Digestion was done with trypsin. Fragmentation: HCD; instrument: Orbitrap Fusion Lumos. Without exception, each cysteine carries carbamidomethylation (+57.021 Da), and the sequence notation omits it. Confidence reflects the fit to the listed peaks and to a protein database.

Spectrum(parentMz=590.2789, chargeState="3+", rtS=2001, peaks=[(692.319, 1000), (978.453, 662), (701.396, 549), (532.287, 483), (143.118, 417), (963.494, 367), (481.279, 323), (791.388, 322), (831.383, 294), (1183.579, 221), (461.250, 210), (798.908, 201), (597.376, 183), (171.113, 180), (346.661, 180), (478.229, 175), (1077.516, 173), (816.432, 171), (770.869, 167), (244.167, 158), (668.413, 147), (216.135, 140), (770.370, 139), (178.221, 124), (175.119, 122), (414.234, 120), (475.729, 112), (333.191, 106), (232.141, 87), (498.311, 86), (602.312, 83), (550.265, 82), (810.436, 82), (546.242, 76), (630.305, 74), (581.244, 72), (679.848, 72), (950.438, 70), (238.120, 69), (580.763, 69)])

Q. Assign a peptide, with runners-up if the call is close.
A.
1. TQVRCEGFVCAQTGR	very strong, 99%

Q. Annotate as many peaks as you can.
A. 175.119 y1; 232.141 y2; 333.191 y3; 346.661 y6²⁺; 461.250 y4; 532.287 y5; 692.319 y6; 770.370 y13²⁺; 770.869 y13²⁺ 13C; 791.388 y7; 831.383 b7; 978.453 b8; 1077.516 b9

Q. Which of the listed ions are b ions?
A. b7, b8 and b9.

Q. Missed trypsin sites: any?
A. Yes: after R4 (1 in all).

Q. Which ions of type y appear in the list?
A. y1, y2, y3, y4, y5, y6, y7 and y13.

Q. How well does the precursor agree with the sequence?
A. The calculated m/z equals 590.2788; accordingly, the error equals +0.2 ppm.